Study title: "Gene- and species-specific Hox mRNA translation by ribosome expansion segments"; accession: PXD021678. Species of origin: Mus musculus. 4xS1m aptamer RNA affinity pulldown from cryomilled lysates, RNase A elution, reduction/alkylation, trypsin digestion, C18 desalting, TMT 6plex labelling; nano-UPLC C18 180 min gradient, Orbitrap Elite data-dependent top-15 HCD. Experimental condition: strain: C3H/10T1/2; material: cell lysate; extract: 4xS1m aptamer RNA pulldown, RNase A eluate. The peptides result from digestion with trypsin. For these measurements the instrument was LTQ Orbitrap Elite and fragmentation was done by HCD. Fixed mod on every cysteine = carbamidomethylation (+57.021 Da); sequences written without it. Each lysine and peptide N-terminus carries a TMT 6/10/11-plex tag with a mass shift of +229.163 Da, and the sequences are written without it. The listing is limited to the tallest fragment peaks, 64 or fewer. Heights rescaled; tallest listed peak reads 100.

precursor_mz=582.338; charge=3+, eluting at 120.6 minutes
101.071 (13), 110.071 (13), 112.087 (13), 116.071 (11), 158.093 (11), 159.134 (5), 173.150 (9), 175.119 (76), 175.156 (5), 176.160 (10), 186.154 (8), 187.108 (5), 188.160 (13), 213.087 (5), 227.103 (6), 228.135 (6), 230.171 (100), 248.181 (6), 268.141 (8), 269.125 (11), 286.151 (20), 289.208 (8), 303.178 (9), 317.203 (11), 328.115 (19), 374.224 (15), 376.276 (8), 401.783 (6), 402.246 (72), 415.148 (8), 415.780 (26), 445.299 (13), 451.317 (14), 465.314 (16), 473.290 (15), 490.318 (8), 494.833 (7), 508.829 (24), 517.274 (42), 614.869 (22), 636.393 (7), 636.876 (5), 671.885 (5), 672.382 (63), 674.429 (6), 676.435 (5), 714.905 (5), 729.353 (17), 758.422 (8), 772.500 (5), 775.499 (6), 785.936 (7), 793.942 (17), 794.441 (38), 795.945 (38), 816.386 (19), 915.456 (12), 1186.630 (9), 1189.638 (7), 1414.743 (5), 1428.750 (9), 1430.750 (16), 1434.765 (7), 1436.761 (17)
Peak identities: cleaved tag at 230.171, y1 at 175.119, y3 at 402.246, b9++ at 672.382, y4 at 517.274, b4++ at 415.780, b6++ at 508.829, b8++ at 614.869, y2-NH3 at 286.151, y7 at 816.386, internal PDD at 328.115, y6 at 729.353, b5++ at 465.314, b2 at 374.224, b3 at 473.290, a3 at 445.299, Q immonium at 101.071, R-NH3 immonium at 112.087, y8 at 915.456, y1-NH3 at 158.093, b1 at 317.203, y2 at 303.178, internal SPDD at 415.148, a1 at 289.208, internal VQ at 228.135, y11++ at 714.905, internal PD at 213.087, internal VS at 187.108
Call: SGVKVSPDDVQR
Reliability: 0.99
Elemental formula: C69[13C]8H131N19[15N]2O24; Calculated monoisotopic mass: 1743.9885 Da; Share of listed intensity explained: 65%; Backbone bonds with an ion: 10 of 11; Source protein: Interferon-induced, double-stranded RNA-activated protein kinase (Eif2ak2, Q03963); Position in protein: 218-229; Observed mass: 1743.992 Da